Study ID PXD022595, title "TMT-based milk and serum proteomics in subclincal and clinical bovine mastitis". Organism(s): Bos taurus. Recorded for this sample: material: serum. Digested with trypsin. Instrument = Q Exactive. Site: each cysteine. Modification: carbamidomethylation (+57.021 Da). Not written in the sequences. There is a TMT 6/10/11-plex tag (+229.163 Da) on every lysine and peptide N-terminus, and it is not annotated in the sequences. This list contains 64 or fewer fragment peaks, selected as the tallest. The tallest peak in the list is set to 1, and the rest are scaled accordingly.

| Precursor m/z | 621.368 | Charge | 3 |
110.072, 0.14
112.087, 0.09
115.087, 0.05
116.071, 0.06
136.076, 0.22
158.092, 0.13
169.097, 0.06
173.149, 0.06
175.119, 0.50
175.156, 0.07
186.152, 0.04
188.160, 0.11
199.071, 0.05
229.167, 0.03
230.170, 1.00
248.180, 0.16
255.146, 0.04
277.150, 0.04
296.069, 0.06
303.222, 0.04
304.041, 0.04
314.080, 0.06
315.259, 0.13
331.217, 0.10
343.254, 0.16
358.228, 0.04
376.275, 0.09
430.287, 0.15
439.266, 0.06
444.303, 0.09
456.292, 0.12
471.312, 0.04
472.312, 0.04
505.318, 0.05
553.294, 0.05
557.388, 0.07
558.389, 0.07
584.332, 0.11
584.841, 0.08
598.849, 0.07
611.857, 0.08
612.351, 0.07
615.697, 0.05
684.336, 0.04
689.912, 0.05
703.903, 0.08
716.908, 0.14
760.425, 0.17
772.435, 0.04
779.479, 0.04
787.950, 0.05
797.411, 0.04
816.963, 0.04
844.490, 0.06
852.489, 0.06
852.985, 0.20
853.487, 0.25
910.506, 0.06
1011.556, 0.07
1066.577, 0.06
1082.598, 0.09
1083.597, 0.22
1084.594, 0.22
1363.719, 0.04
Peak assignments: 175.119 y1 +R, 456.292 y4 +PAL, 716.908 y11++, 760.425 y12++ +S, 343.254 b1 +I, 430.287 b2 +S, 772.435 b6, 703.903 b9++ +YNK, 787.950 b11++ +PA, 844.490 b12++ +L, 158.092 y1-NH3, 439.266 y4-NH3, 315.259 a1, 615.697 precursor-NH3+++, 112.087 imm. R-NH3, 136.076 imm. Y, 230.170 intact tag
Peptide call: ISPTGSYNKPALR, 0.99
Monoisotopic mass: 1861.0827 Da; From protein: Coagulation factor V (F5, Q28107); Protein positions: 2030-2042; Taxon: Bos taurus; Neutral mass: 1861.082 Da